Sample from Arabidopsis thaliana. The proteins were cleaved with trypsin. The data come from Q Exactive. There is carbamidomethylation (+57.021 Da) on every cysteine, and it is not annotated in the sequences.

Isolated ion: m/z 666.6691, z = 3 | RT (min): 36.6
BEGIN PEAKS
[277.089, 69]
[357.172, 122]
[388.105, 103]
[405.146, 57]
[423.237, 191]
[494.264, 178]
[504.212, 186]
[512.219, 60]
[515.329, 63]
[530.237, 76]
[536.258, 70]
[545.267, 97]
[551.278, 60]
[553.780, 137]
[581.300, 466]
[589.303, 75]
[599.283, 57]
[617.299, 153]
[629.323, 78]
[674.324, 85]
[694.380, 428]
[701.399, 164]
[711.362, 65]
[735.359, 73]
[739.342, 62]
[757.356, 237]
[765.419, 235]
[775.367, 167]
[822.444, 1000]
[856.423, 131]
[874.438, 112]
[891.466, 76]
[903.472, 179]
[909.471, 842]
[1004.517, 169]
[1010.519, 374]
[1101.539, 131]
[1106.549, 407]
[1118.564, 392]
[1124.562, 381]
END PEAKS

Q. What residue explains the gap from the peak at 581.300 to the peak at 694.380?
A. The residue mass of leucine or isoleucine (L/I) is 113.084, which matches the gap of 113.080.

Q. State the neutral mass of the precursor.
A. 1996.985 Da; that is (m/z − 1.00728) times 3.

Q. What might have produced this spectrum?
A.
#1 VQEM[Oxidation]IGTVNTSGALSAFEK - secure

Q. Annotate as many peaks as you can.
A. 822.444 is y8, 909.471 is y9, 581.300 is y5, 694.380 is y6, 1106.549 is y11-H2O, 1124.562 is y11, 1010.519 is y10, 757.356 is b7-H2O, 765.419 is y7, 504.212 is b4, 494.264 is y4, 775.367 is b7, 617.299 is b5, 553.780 is y11-H2O²⁺, 856.423 is b8-H2O, 874.438 is b8, 674.324 is b6, 891.466 is y9-H2O, 589.303 is a5, 599.283 is b5-H2O, 405.146 is int. QEM[Oxidation]